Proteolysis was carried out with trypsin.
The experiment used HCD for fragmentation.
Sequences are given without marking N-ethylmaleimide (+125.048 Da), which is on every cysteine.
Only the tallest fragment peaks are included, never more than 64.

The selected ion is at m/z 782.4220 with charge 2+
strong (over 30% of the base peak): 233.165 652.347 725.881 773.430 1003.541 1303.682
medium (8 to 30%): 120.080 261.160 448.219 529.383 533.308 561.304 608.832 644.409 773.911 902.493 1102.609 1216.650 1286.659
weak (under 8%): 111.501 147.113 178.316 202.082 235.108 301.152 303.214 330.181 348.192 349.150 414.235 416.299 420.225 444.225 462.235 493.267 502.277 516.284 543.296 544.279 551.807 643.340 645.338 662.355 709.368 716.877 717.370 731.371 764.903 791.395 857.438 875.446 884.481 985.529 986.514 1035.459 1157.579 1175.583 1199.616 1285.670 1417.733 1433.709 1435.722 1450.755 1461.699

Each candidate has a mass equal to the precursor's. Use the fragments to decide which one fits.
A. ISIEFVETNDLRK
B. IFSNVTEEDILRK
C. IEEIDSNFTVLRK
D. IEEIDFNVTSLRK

The answer is B. The number of matched b and y ions is 9 for A, 25 for B, 7 for C and 7 for D.

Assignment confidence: 0.99
Identified fragments:
y1: 147.113
y2: 303.214
y3: 416.299
y4: 529.383
y5: 644.409
y7: 902.493
y8: 1003.541
y8++: 502.277
y9: 1102.609
y9++: 551.807
y10: 1216.650
y10++: 608.832
y11: 1303.682
y11++: 652.347
y12: 1450.755
y12++: 725.881
b2: 261.160
b3: 348.192
b4: 462.235
b5: 561.304
b6: 662.355
b7: 791.395
b9: 1035.459
b12: 1417.733
b12++: 709.368
y7-H2O: 884.481
y8-H2O: 985.529
y8-NH3: 986.514
y8-H2O++: 493.267
y10-NH3: 1199.616
y11-H2O: 1285.670
y11-NH3: 1286.659
y11-H2O++: 643.340
y12-H2O++: 716.877
y12-NH3++: 717.370
b3-H2O: 330.181
b4-H2O: 444.225
b5-H2O: 543.296
b5-NH3: 544.279
a2: 233.165
a5: 533.308
parent-NH3++: 773.911
internal SN: 202.082
internal FS: 235.108
internal SNV: 301.152
internal FSN: 349.150
internal FSNV: 448.219
immonium F: 120.080